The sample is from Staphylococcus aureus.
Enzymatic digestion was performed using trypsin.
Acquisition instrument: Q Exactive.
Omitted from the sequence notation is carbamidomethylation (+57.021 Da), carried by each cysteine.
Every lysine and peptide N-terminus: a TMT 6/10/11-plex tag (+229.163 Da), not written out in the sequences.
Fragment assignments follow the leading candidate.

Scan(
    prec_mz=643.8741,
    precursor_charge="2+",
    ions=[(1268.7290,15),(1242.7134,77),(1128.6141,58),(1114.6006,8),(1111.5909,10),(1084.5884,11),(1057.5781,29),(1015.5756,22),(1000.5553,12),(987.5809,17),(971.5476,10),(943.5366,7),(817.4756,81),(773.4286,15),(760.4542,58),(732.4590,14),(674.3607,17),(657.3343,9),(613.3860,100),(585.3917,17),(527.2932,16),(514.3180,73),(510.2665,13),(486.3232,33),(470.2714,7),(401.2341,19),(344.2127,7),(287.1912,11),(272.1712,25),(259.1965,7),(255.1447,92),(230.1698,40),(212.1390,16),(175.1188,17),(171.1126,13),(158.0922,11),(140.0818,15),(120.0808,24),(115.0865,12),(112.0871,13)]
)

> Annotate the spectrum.
R-NH3 immonium 112.09; F immonium 120.08; y(1)-NH3+ 158.09; int(GI) 171.11; y(1)+ 175.12; whole tag 230.17; y(2)-NH3+ 255.14; a(1)+ 259.20; y(2)+ 272.17; b(1)+ 287.19; b(2)+ 344.21; b(3)+ 401.23; y(4)+ 470.27; a(4)+ 486.32; y(5)-NH3+ 510.27; b(4)+ 514.32; y(5)+ 527.29; a(5)+ 585.39; b(5)+ 613.39; y(6)-NH3+ 657.33; y(6)+ 674.36; a(6)+ 732.46; b(6)+ 760.45; y(7)+ 773.43; b(7)+ 817.48; y(9)+ 943.54; a(9)+ 987.58; y(10)+ 1000.56; b(9)+ 1015.58

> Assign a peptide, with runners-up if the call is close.
1. GGGIVFGPTPR - 99%

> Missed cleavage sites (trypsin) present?
No, none.

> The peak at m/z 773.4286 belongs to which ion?
m/z 773.4286 corresponds to y(7)+, i.e. the last 7 residues (VFGPTPR), charge 1+.